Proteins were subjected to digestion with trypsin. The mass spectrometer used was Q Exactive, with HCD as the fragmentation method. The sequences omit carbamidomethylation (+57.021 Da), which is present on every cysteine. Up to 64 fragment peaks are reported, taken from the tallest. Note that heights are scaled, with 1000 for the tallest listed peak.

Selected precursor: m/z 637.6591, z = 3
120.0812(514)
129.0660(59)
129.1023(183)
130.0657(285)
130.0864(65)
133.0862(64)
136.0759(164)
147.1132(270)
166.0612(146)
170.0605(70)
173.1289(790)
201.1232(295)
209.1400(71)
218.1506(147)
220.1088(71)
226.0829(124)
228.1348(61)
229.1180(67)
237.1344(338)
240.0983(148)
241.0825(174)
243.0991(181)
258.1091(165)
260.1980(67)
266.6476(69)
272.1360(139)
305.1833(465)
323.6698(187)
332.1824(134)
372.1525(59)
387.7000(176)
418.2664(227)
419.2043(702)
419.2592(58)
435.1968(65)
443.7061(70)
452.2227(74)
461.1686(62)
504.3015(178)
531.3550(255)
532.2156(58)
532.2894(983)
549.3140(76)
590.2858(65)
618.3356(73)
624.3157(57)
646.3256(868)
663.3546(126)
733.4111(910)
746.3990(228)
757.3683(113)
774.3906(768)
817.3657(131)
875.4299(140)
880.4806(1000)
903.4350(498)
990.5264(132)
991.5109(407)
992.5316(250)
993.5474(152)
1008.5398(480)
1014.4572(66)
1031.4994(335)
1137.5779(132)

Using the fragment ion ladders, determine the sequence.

The precursor's neutral mass is 1909.955 Da, given m/z 637.6591 and charge 3+.

y ions read from the C-terminal end; the starting point is water plus a proton (19.018):
y1 147.1132: +128.0954 = K
y2 218.1506: +71.0374 = A
y3 305.1833: +87.0327 = S
y4 418.2664: +113.0831 = L/I
y5 531.3550: +113.0886 = L/I
y7 733.4111: +202.0561 = possibly D + S (order not shown)
y8 880.4806: +147.0695 = F
y9 1008.5398: +128.0592 = Q
y10 1137.5779: +129.0381 = E
Spacing between the final y ion and MH+: 773.38 = a gap, left open

Stepping through the b ions from the N-terminus, beginning from a proton (1.007):
b2 272.1360: +271.1287 = possibly D + R (order not shown)
b3 419.2043: +147.0683 = F
b4 532.2894: +113.0851 = L/I
b6 774.3906: +242.1012 = possibly N + Q (order not shown)
b7 903.4350: +129.0444 = E
b8 1031.4994: +128.0644 = Q

Partial sequence: [271.1287 Da]FL[242.1012 Da]EQF[202.0561 Da]LLSAK. L = Leu or Ile.

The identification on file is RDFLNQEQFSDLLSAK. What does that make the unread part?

Gap 271.1287 -> RD (271.128)
Gap 242.1012 -> NQ (242.102)
Gap 202.0561 -> SD (202.059)
Its calculated mass is 1909.953 Da, and the precursor gives 1909.955.

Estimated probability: 99%
Interpreted peaks:
- y1, 147.1132
- y2, 218.1506
- y3, 305.1833
- y4, 418.2664
- y5, 531.3550
- y7, 733.4111
- y8, 880.4806
- y9, 1008.5398
- y10, 1137.5779
- b2, 272.1360
- b3, 419.2043
- b4, 532.2894
- b4++, 266.6476
- b5++, 323.6698
- b6, 774.3906
- b6++, 387.7000
- b7, 903.4350
- b7++, 452.2227
- b8, 1031.4994
- y1-H2O, 129.1023
- y1-NH3, 130.0864
- y2-NH3, 201.1232
- y9-H2O, 990.5264
- y9-NH3, 991.5109
- y11-H2O++, 624.3157
- b6-NH3, 757.3683
- b7-NH3++, 443.7061
- a6, 746.3990
- internal LN, 228.1348
- internal DL, 229.1180
- internal QE-H2O, 240.0983
- internal QE, 258.1091
- internal NQE, 372.1525
- immonium F, 120.0812